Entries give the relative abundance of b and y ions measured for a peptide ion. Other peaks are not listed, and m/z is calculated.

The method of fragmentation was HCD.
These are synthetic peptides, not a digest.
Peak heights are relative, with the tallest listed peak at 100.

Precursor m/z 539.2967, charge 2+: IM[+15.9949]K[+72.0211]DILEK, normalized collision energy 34
147.113/59 "y1"
261.127/26 "b2"
276.155/32 "y2"
389.239/27 "y3"
461.243/7 "b3"
466.244/3 "b7^2+"
482.755/27 "y7^2+"
502.324/25 "y4"
576.270/34 "b4"
617.350/32 "y5"
689.354/21 "b5"
802.438/2 "b6"
817.467/100 "y6"
964.502/59 "y7"

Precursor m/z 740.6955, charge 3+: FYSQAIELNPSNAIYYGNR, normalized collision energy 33
175.119/19 "y1"
289.162/2 "y2"
311.139/17 "b2"
346.183/17 "y3"
398.171/5 "b3"
509.247/38 "y4"
526.230/3 "b4"
529.257/3 "y9^2+"
577.783/11 "y10^2+"
597.267/13 "b5"
672.310/100 "y5"
710.351/11 "b6"
785.394/44 "y6"
839.393/10 "b7"
856.431/38 "y7"
952.477/5 "b8"
970.474/42 "y8"
1057.506/18 "y9"
1066.520/7 "b9"
1154.559/50 "y10"
1268.602/8 "y11"
1381.686/4 "y12"
1510.729/3 "y13"

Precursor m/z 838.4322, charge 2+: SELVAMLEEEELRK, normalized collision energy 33
147.113/5 "y1"
217.082/90 "b2"
303.214/5 "y2"
330.166/90 "b3"
416.298/11 "y3"
429.234/19 "b4"
500.271/13 "b5"
523.280/4 "y8^2+"
545.341/8 "y4"
588.800/4 "y9^2+"
624.319/9 "y10^2+"
631.312/5 "b6"
673.853/6 "y11^2+"
674.383/10 "y5"
730.395/7 "y12^2+"
803.426/24 "y6"
932.468/45 "y7"
1045.552/53 "y8"
1176.593/61 "y9"
1247.630/100 "y10"
1346.698/21 "y11"
1373.651/3 "b12"
1459.782/7 "y12"

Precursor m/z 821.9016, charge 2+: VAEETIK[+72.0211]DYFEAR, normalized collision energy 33
171.113/29 "b2"
175.119/20 "y1"
246.156/21 "y2"
300.155/15 "b3"
375.199/12 "y3"
429.198/5 "b4"
500.740/2 "y7^2+"
522.267/12 "y4"
530.246/3 "b5"
557.282/2 "y8^2+"
685.330/38 "y5"
800.357/46 "y6"
1000.473/100 "y7"
1113.557/46 "y8"
1214.605/58 "y9"
1343.648/23 "y10"
1472.690/14 "y11"
1543.728/5 "y12"